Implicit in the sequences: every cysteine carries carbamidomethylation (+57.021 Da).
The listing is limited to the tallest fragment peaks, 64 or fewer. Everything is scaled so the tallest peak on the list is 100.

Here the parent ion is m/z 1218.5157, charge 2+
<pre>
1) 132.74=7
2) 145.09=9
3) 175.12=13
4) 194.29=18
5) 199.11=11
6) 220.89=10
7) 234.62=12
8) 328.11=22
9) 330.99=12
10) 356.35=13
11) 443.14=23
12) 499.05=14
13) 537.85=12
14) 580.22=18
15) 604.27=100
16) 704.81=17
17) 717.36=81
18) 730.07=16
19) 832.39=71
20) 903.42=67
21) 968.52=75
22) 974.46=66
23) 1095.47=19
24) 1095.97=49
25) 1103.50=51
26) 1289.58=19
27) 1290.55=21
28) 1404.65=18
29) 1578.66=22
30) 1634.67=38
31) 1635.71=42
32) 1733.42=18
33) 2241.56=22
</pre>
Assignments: 175.12 (y1 +R), 604.27 (y5), 717.36 (y6 +L), 832.39 (y7 +D), 903.42 (y8 +A), 974.46 (y9 +A), 1103.50 (y10 +E), 1289.58 (y11 +W), 1578.66 (y14 +SSN[Deamidated]), 1635.71 (y15 +G), 1095.97 (y20++), 328.11 (int(PDD)), 443.14 (int(PDDD))
Best hit: SASPDDDLGSSN[Deamidated]WEAADLGNEER
Reliability: moderate, 70%
Could also be: SASPDDDLGSSNWEAADLGNEER isolated at M+1, very weak, 20%
Source protein: Small acidic protein (SMAP, O00193) | Residues: 15-37 | Species: Homo sapiens | Precursor neutral mass: 2435.017 Da

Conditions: The sample was prepared from Homo sapiens. The protease here was trypsin. Acquired with HCD fragmentation.